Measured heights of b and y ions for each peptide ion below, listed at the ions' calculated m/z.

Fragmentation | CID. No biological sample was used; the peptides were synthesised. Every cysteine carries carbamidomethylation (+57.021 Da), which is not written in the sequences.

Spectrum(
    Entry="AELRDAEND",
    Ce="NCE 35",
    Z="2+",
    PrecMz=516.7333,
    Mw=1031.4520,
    peaks=[(201.09, 157, "b2+"), (248.09, 255, "y2+"), (314.17, 59, "b3+"), (360.15, 39, "y6++"), (377.13, 78, "y3+"), (393.19, 118, "b7++"), (416.69, 39, "y7++"), (448.17, 39, "y4+"), (450.21, 999, "b8++"), (470.27, 137, "b4+"), (481.21, 78, "y8++"), (563.19, 59, "y5+"), (585.30, 118, "b5+"), (656.34, 235, "b6+"), (719.30, 98, "y6+"), (785.38, 744, "b7+"), (832.38, 274, "y7+"), (899.42, 78, "b8+")]
)

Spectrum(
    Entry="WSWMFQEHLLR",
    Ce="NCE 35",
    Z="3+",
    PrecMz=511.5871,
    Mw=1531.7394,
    peaks=[(201.15, 30, "y3++"), (269.68, 89, "y4++"), (274.12, 179, "b2+"), (288.20, 15, "y2+"), (398.23, 104, "y6++"), (401.29, 30, "y3+"), (460.20, 30, "b3+"), (471.76, 358, "y7++"), (537.28, 745, "y8++"), (538.35, 104, "y4+"), (591.24, 15, "b4+"), (630.32, 999, "y9++"), (667.39, 15, "y5+"), (673.84, 358, "y10++"), (942.52, 89, "y7+")]
)

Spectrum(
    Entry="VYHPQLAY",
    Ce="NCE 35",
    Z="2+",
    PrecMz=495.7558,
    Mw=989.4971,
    peaks=[(182.08, 430, "y1+"), (253.12, 140, "y2+"), (366.20, 20, "y3+"), (369.70, 30, "b6++"), (400.20, 80, "b3+"), (405.22, 440, "b7++"), (591.31, 80, "y5+"), (625.31, 60, "b5+"), (728.37, 20, "y6+"), (738.39, 260, "b6+"), (809.43, 999, "b7+")]
)

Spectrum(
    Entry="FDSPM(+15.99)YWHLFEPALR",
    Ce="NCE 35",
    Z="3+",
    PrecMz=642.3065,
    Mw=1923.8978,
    peaks=[(228.65, 20, "y4++"), (263.10, 120, "b2+"), (350.13, 60, "b3+"), (423.25, 10, "y7++"), (447.19, 20, "b4+"), (456.29, 160, "y4+"), (491.78, 80, "y8++"), (540.72, 20, "b8++"), (585.34, 200, "y5+"), (594.22, 20, "b5+"), (597.26, 50, "b9++"), (666.35, 110, "y10++"), (670.79, 30, "b10++"), (732.40, 90, "y6+"), (735.31, 60, "b11++"), (739.87, 80, "y11++"), (757.29, 10, "b6+"), (788.39, 619, "y12++"), (831.91, 999, "y13++"), (845.49, 40, "y7+"), (875.90, 40, "b14++"), (889.42, 200, "y14++")]
)

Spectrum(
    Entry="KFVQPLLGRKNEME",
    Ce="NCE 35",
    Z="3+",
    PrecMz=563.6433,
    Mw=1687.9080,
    peaks=[(276.17, 20, "b2+"), (279.10, 10, "y2+"), (357.22, 10, "b6++"), (375.24, 20, "b3+"), (488.75, 20, "y8++"), (503.30, 40, "b4+"), (520.32, 60, "b9++"), (545.29, 40, "y9++"), (584.37, 20, "b10++"), (593.82, 140, "y10++"), (600.35, 20, "b5+"), (641.39, 20, "b11++"), (650.28, 50, "y5+"), (657.85, 60, "y11++"), (705.91, 90, "b12++"), (707.38, 460, "y12++"), (713.43, 30, "b6+"), (771.43, 180, "b13++"), (780.91, 999, "y13++"), (863.40, 30, "y7+"), (976.49, 20, "y8+"), (1039.64, 20, "b9+"), (1186.62, 40, "y10+")]
)

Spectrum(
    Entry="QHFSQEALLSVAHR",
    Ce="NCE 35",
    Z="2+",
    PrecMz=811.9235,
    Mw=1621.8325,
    peaks=[(266.12, 61, "b2+"), (312.18, 143, "y2+"), (383.21, 449, "y3+"), (413.19, 122, "b3+"), (414.69, 20, "b7++"), (482.28, 285, "y4+"), (498.29, 20, "y9++"), (500.23, 61, "b4+"), (562.31, 41, "y10++"), (569.32, 999, "y5+"), (571.29, 20, "b10++"), (605.83, 41, "y11++"), (620.82, 41, "b11++"), (628.28, 82, "b5+"), (656.34, 102, "b12++"), (679.36, 265, "y12++"), (682.40, 612, "y6+"), (724.87, 61, "b13++"), (747.89, 408, "y13++"), (757.33, 122, "b6+"), (795.48, 693, "y7+"), (828.36, 102, "b7+"), (866.52, 428, "y8+"), (941.45, 184, "b8+"), (995.56, 306, "y9+"), (1054.53, 347, "b9+"), (1123.62, 204, "y10+"), (1141.56, 102, "b10+"), (1210.65, 408, "y11+"), (1240.63, 82, "b11+"), (1311.67, 61, "b12+"), (1357.72, 489, "y12+"), (1448.73, 61, "b13+"), (1494.78, 41, "y13+")]
)

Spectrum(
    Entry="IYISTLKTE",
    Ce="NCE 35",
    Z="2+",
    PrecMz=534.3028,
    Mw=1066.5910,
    peaks=[(249.11, 619, "y2+"), (277.15, 679, "b2+"), (377.20, 140, "y3+"), (390.24, 190, "b3+"), (396.23, 40, "y7++"), (460.78, 60, "b8++"), (477.27, 100, "b4+"), (490.29, 180, "y4+"), (578.32, 60, "b5+"), (591.33, 150, "y5+"), (678.37, 649, "y6+"), (691.40, 120, "b6+"), (791.45, 999, "y7+"), (819.50, 80, "b7+"), (920.55, 80, "b8+"), (954.51, 50, "y8+")]
)

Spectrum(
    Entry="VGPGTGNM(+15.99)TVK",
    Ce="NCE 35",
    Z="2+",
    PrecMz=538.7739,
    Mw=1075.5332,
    peaks=[(412.22, 20, "b5+"), (460.73, 999, "y9++"), (489.24, 250, "y10++"), (608.31, 10, "y5+"), (665.33, 80, "y6+"), (766.38, 30, "y7+"), (823.40, 20, "y8+"), (920.45, 10, "y9+"), (930.43, 20, "b10+")]
)

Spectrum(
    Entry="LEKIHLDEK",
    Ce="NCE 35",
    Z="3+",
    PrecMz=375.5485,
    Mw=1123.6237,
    peaks=[(147.11, 60, "y1+"), (242.66, 30, "b4++"), (243.13, 140, "b2+"), (252.64, 20, "y4++"), (276.16, 380, "y2+"), (311.19, 80, "b5++"), (321.17, 30, "y5++"), (367.73, 140, "b6++"), (391.18, 50, "y3+"), (425.25, 999, "b7++"), (441.76, 430, "y7++"), (484.31, 30, "b4+"), (489.77, 170, "b8++"), (504.27, 90, "y4+"), (506.28, 300, "y8++"), (621.37, 30, "b5+"), (641.33, 50, "y5+"), (754.41, 50, "y6+")]
)

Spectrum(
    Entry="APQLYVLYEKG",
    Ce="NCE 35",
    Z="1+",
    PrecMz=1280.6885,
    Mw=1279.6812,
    peaks=[(410.24, 30, "b4+"), (496.24, 20, "y4+"), (573.30, 160, "b5+"), (609.32, 130, "y5+"), (672.37, 350, "b6+"), (708.39, 110, "y6+"), (785.46, 549, "b7+"), (871.46, 100, "y7+"), (948.52, 629, "b8+"), (984.54, 140, "y8+"), (1077.56, 999, "b9+"), (1112.60, 110, "y9+"), (1205.66, 270, "b10+"), (1209.65, 30, "y10+")]
)